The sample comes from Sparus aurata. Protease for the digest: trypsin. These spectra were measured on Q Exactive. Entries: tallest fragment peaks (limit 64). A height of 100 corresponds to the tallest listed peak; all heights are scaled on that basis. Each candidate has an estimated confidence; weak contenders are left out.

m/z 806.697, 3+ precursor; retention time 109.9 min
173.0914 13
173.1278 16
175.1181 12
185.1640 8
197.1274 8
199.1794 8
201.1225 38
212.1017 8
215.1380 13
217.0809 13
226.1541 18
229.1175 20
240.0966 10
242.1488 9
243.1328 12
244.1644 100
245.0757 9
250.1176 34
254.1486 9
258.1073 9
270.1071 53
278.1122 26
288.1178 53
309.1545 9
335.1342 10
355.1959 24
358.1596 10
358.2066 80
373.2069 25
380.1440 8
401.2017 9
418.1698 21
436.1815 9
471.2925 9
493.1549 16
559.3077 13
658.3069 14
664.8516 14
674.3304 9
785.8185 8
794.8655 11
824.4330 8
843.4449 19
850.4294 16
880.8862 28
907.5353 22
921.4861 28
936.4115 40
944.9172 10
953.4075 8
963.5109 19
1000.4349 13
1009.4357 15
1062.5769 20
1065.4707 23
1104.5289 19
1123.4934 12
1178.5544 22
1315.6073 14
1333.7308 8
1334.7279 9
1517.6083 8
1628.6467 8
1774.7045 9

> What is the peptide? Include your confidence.
ATDLEQGDSWHLEFDDSVEPK
Confidence in the match: 99%

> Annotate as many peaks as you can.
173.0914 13 b2
173.1278 16 ?
175.1181 12 ?
185.1640 8 ?
197.1274 8 ?
199.1794 8 ?
201.1225 38 int(DL-CO)
212.1017 8 ?
215.1380 13 int(LE-CO)
217.0809 13 int(TD)
226.1541 18 y2-H2O
229.1175 20 int(DL)
240.0966 10 int(EQ-H2O)
242.1488 9 ?
243.1328 12 int(LE)
244.1644 100 y2
245.0757 9 ?
250.1176 34 ?
254.1486 9 ?
258.1073 9 int(EQ)
270.1071 53 b3-H2O
278.1122 26 ?
288.1178 53 b3
309.1545 9 ?
335.1342 10 ?
355.1959 24 y3-H2O
358.1596 10 int(DLE)
358.2066 80 ?
373.2069 25 y3
380.1440 8 ?
401.2017 9 b4
418.1698 21 ?
436.1815 9 ?
471.2925 9 ?
493.1549 16 ?
559.3077 13 y5
658.3069 14 b6
664.8516 14 ?
674.3304 9 y6
785.8185 8 ?
794.8655 11 y13++
824.4330 8 ?
843.4449 19 ?
850.4294 16 ?
880.8862 28 y15++
907.5353 22 ?
921.4861 28 ?
936.4115 40 y16-NH3++
944.9172 10 y16++
953.4075 8 ?
963.5109 19 ?
1000.4349 13 y17-H2O++
1009.4357 15 y17++
1062.5769 20 ?
1065.4707 23 y9
1104.5289 19 ?
1123.4934 12 y19++
1178.5544 22 y10
1315.6073 14 y11
1333.7308 8 ?
1334.7279 9 ?
1517.6083 8 ?
1628.6467 8 ?
1774.7045 9 ?